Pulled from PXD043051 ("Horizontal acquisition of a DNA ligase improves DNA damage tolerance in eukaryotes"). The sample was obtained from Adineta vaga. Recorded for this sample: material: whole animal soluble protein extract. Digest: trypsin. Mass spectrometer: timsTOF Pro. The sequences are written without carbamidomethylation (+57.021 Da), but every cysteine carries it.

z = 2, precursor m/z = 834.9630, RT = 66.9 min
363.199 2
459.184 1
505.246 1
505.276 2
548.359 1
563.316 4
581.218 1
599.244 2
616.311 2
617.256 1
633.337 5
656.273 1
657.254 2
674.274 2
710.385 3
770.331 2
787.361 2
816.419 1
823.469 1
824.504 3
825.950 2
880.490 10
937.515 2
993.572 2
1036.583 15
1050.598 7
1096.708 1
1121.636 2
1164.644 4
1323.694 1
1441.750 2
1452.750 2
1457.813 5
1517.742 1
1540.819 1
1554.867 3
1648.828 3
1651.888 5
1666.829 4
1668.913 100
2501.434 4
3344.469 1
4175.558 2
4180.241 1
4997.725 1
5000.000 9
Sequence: KVNYQPDYIFLLR, confident, 99%
Backbone bonds with an ion: 6 of 12; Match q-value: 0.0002; Observed mass: 1667.911 Da; Stretches of unproven order: N3-Y4, P6-D7, Y8-I9, F10-R13
Fragment assignments: 548.359 [y4] | 824.504 [y6] | 1036.583 [y8] | 1164.644 [y9] | 1441.750 [y11] | 1540.819 [y12] | 505.276 [b4] | 633.337 [b5] | 616.311 [b5-NH3] | 825.950 [precursor-H2O²⁺] | 1668.913 [precursor]